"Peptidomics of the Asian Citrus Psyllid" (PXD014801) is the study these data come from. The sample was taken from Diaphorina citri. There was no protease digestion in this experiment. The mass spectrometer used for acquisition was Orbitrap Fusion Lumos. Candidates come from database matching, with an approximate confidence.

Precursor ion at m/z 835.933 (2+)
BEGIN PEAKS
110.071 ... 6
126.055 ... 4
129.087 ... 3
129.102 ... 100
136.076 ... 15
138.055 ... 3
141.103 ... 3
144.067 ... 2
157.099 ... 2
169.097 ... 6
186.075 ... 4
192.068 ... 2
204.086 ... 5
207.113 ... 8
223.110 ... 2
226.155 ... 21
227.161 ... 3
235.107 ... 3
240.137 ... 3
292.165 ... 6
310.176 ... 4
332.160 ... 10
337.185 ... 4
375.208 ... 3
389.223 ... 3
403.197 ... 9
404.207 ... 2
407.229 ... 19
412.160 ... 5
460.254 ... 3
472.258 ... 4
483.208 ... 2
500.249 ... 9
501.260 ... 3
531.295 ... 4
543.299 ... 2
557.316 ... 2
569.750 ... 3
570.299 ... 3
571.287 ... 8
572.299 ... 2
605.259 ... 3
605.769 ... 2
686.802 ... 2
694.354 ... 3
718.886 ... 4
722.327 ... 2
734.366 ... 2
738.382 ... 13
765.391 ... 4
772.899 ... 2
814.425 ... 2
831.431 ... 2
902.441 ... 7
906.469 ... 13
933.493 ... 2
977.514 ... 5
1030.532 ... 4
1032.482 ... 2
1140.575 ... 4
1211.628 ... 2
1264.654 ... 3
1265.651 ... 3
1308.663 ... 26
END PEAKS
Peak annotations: {"310.176": "y2 +KY", "407.229": "y3 +P", "570.299": "y4 +Y", "738.382": "y6 +PA", "906.469": "y8 +PA", "977.514": "y9 +A", "1140.575": "y10 +Y", "1211.628": "y11 +A", "1308.663": "y12 +P", "718.886": "y13 2+ +K", "235.107": "b2 +AY", "460.254": "b4 +KP", "531.295": "b5 +A", "694.354": "b6 +Y", "765.391": "b7 +A", "933.493": "b9 +PA", "1030.532": "b10 +P", "1264.654": "b12 +AY", "292.165": "y2-H2O", "207.113": "a2", "240.137": "internal-APA", "332.160": "internal-PAY", "337.185": "internal-APAP", "403.197": "internal-PAYA", "500.249": "internal-PAYAP", "571.287": "internal-PAYAPA", "136.076": "imm Y", "1265.651": "b12 isotope"}
Peptide call: AYKPAYAPAPAYPKY, confident, 99%
Elemental formula: C83H115N17O20 | Theoretical neutral mass: 1669.8504 Da | Cleavages seen: 11 of 14 | Protein: LOW QUALITY PROTEIN: cuticle protein 19.8-like (LOC103504905, A0A3Q0IIW2) | Position in protein: 302-316 | Protein's organism: Diaphorina citri | Neutral mass: 1669.851 Da